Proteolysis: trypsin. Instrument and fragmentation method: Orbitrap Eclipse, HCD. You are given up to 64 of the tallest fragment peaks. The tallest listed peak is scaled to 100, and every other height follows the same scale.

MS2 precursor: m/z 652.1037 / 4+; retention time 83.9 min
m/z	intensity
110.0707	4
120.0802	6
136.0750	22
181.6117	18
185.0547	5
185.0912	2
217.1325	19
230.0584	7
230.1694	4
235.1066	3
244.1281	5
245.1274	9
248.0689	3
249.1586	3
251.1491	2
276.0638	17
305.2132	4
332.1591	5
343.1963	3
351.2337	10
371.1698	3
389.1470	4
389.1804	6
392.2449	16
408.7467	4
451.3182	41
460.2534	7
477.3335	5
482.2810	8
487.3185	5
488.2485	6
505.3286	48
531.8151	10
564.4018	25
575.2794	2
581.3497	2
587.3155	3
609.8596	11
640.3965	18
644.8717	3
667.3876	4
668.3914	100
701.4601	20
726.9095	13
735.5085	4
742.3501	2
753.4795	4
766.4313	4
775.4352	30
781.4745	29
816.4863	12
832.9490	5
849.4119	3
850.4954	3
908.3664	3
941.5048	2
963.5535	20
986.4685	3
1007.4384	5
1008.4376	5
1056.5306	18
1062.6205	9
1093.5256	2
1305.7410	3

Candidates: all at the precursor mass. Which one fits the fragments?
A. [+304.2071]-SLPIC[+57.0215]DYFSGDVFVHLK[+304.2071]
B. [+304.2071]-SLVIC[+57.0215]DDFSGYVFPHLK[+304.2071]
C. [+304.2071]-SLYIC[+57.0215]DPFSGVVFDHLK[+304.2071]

The peptide is [+304.2071]-SLYIC[+57.0215]DPFSGVVFDHLK[+304.2071] (C). Matches (b and y ions) = 10 for A, 6 for B and 22 for C.

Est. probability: 0.99
Annotated peaks: y1 = 451.3182, y2 = 564.4018, y3 = 701.4601, y3^2 = 351.2337, y4 = 816.4863, y4^2 = 408.7467, y5 = 963.5535, y5^2 = 482.2810, y6 = 1062.6205, y6^2 = 531.8151, y7^2 = 581.3497, y8^2 = 609.8596, y9 = 1305.7410, y10^2 = 726.9095, y11^2 = 775.4352, y12^2 = 832.9490, b1 = 392.2449, b2 = 505.3286, b3 = 668.3914, b4 = 781.4745, b5 = 941.5048, b6 = 1056.5306, y11-H2O^2 = 766.4313, b2-H2O = 487.3185, a2 = 477.3335, a3 = 640.3965, a4 = 753.4795, internal PF-CO = 217.1325, internal FS = 235.1066, internal SGV = 244.1281, internal PF = 245.1274, internal C[+57.0215]D-CO = 248.0689, internal HL = 251.1491, internal C[+57.0215]D = 276.0638, internal PFS = 332.1591, internal SGVV = 343.1963, internal IC[+57.0215]D = 389.1470, internal PFSG = 389.1804, internal PFSGV = 488.2485, internal PFSGVV = 587.3155, imm H = 110.0707, imm F = 120.0802, imm Y = 136.0750, tag ion = 305.2132